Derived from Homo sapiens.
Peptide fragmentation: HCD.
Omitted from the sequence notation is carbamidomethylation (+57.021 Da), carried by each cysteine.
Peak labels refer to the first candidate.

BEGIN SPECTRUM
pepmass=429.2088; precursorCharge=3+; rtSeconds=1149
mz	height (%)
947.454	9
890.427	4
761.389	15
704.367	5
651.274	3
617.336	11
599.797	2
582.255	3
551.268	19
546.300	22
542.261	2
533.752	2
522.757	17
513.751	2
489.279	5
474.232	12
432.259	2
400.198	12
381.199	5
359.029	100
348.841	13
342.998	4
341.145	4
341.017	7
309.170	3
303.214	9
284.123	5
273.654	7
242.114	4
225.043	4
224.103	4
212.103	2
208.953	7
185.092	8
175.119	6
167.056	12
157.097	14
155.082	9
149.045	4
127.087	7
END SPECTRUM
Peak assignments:
175.119	y1
303.214	y2
432.259	y3
489.279	y4
546.300	y5
273.654	y5(2+)
617.336	y6
309.170	y6(2+)
704.367	y7
761.389	y8
381.199	y8(2+)
890.427	y9
947.454	y10
474.232	y10(2+)
522.757	y11(2+)
348.841	y11(3+)
551.268	y12(2+)
599.797	y13(2+)
400.198	y13(3+)
185.092	b2
242.114	b3
582.255	b7
513.751	y11-18(2+)
542.261	y12-18(2+)
224.103	b3-18
651.274	b8-18
157.097	a2
127.087	int PG-28
155.082	int PG
212.103	int GPG
284.123	int PGE
341.145	int GPGE
Sequence: SPGPGEGSAGGEKR
Confidence: near certain, 99%
Molecular formula: C51H84N18O21; Calculated monoisotopic mass: 1284.6058 Da; Error: -1.0 ppm; Cleavages seen: 13 of 13; Protein: Transcription intermediary factor 1-beta (TRIM28, Q13263); Taxon: Homo sapiens; Neutral mass: 1284.605 Da